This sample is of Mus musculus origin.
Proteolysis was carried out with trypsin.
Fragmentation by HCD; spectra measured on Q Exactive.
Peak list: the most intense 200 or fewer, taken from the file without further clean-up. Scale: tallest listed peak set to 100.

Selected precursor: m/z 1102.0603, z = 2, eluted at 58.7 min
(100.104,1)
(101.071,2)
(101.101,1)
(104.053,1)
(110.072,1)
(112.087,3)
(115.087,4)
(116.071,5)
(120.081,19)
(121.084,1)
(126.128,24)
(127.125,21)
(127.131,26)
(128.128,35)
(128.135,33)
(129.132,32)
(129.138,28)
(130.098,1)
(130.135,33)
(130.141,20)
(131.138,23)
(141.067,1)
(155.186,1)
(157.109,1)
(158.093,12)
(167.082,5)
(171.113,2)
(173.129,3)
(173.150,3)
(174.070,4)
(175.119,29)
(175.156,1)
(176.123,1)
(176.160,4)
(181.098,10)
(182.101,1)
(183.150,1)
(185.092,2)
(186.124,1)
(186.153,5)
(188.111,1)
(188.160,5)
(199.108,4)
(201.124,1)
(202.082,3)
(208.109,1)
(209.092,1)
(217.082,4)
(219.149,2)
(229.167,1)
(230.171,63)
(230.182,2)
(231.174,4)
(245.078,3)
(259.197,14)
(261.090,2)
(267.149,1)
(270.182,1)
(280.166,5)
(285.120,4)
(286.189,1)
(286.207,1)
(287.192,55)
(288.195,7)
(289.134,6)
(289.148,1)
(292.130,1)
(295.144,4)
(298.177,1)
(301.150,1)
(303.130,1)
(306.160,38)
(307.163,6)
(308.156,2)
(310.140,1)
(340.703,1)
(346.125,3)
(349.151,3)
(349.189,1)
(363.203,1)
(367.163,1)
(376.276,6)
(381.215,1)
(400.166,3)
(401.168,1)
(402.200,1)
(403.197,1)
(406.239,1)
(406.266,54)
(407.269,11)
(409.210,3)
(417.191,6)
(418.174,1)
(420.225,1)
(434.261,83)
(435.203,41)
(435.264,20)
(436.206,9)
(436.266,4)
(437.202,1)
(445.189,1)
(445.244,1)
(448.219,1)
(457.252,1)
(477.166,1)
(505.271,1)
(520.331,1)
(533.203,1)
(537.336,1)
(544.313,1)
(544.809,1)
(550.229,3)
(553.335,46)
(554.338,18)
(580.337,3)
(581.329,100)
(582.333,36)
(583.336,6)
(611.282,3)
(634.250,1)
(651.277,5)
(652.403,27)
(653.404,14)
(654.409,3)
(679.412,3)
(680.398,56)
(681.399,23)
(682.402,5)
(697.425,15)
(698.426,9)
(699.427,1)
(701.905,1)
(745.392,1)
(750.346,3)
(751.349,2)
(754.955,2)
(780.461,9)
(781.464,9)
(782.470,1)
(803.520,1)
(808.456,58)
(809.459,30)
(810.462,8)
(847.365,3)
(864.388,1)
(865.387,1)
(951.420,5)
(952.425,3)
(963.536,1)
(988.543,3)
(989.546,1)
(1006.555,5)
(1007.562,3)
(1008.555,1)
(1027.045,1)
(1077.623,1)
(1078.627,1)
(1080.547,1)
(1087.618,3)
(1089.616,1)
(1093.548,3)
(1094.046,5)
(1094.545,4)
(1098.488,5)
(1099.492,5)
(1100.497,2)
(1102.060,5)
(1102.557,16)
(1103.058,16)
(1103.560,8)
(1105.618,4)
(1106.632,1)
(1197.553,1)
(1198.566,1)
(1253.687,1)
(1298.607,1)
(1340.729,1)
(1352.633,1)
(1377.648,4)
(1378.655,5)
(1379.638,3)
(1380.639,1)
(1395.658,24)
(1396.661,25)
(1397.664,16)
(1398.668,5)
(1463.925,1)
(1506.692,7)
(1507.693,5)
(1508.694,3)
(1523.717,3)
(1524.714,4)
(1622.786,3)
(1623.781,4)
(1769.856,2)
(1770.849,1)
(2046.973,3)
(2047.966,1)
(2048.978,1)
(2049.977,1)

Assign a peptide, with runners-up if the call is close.
#1 [TMT6plex]-GFFVQPTVFSNVTDEMR, 99%

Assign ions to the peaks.
101.071: imm Q, 104.053: imm M, 112.087: imm R-17, 120.081: imm F, 121.084: imm F 13C, 126.128: tag reporter, 127.125: tag reporter, 127.131: tag reporter, 128.128: tag reporter, 128.135: tag reporter, 129.132: tag reporter, 129.138: tag reporter, 130.135: tag reporter, 130.141: tag reporter, 131.138: tag reporter, 157.109: y1-18, 158.093: y1-17, 171.113: PT-28 internal, 173.129: TV-28 internal, 175.119: y1, 176.123: y1 13C, 181.098: PT-18 internal, 182.101: PT-18 internal 13C, 199.108: PT internal, 201.124: TV internal, 202.082: SN internal, 217.082: TD internal, 230.171: tag ion, 231.174: tag ion 13C, 245.078: DE internal, 259.197: a1, 261.090: EM internal, 267.149: FF-28 internal, 280.166: PTV-18 internal, 287.192: b1, 288.195: b1 13C, 289.134: y2-17, 295.144: FF internal, 298.177: PTV internal, 301.150: SNV internal, 306.160: y2, 307.163: y2 13C, 346.125: TDE internal, 349.151: FSN internal, 402.200: SNVT internal, 406.266: a2, 407.269: a2 13C, 417.191: y3-18, 418.174: y3-17, 434.261: b2, 435.203: y3, 435.264: b2 13C, 436.206: y3 13C, 436.266: b2 13C2, 445.244: PTVF internal, 448.219: VFSN internal, 477.166: TDEM internal, 533.203: y4-17, 550.229: y4, 553.335: a3, 554.338: a3 13C, 581.329: b3, 582.333: b3 13C, 583.336: b3 13C2, 634.250: y5-17, 651.277: y5, 652.403: a4, 653.404: a4 13C, 654.409: a4 13C2, 680.398: b4, 681.399: b4 13C, 682.402: b4 13C2, 750.346: y6, 751.349: y6 13C, 780.461: a5, 781.464: a5 13C, 782.470: a5 13C2, 808.456: b5, 809.459: b5 13C, 810.462: b5 13C2, 847.365: y7-17, 864.388: y7, 865.387: y7 13C, 951.420: y8, 952.425: y8 13C, 988.543: b7-18, 989.546: b7-18 13C, 1006.555: b7, 1007.562: b7 13C, 1087.618: b8-18, 1093.548: p-17(2+), 1094.046: p-17(2+) 13C, 1094.545: p-17(2+) 13C2, 1098.488: y9, 1099.492: y9 13C, 1100.497: y9 13C2, 1102.060: p(2+), 1105.618: b8, 1197.553: y10, 1198.566: y10 13C, 1298.607: y11, 1377.648: y12-18, 1378.655: y12-18 13C, 1395.658: y12, 1396.661: y12 13C, 1397.664: y12 13C2, 1398.668: y12 13C3, 1506.692: y13-17, 1507.693: y13-17 13C, 1508.694: y13-17 13C2, 1523.717: y13, 1524.714: y13 13C, 1622.786: y14, 1623.781: y14 13C, 1769.856: y15, 1770.849: y15 13C

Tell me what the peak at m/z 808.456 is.
The m/z 808.456 peak is b5, meaning the first 5 residues (GFFVQ), charge 1+.